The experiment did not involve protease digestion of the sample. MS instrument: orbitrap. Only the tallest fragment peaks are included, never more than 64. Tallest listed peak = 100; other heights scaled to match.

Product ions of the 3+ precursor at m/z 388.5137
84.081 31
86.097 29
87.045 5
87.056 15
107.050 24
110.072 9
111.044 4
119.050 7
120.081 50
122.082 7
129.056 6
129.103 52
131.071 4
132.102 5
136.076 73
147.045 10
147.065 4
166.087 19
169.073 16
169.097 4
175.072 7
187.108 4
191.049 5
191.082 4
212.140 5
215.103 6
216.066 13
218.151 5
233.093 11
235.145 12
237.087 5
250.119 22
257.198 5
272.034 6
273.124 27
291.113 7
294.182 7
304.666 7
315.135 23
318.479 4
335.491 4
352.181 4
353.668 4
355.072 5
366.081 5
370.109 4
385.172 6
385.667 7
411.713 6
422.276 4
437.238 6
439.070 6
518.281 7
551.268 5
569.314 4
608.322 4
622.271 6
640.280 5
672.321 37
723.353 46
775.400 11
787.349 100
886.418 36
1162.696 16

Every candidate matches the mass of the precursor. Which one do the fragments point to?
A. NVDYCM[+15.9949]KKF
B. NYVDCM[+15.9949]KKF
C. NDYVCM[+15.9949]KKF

Candidate B.

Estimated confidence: 99%
Peak identities: y1 at 166.087, y2 at 294.182, y3 at 422.276, y4 at 569.314, y5 at 672.321, y6 at 787.349, y7 at 886.418, y5-CH4SO at 608.322, y6-CH4SO at 723.353, y6-H2O(2+) at 385.172, y6-NH3(2+) at 385.667, a1 at 87.056, a2 at 250.119, int VD-CO at 187.108, int VD at 215.103, int KK at 257.198, int DCM[+15.9949] at 366.081, imm(K-NH3) at 84.081, imm(F) at 120.081, imm(Y) at 136.076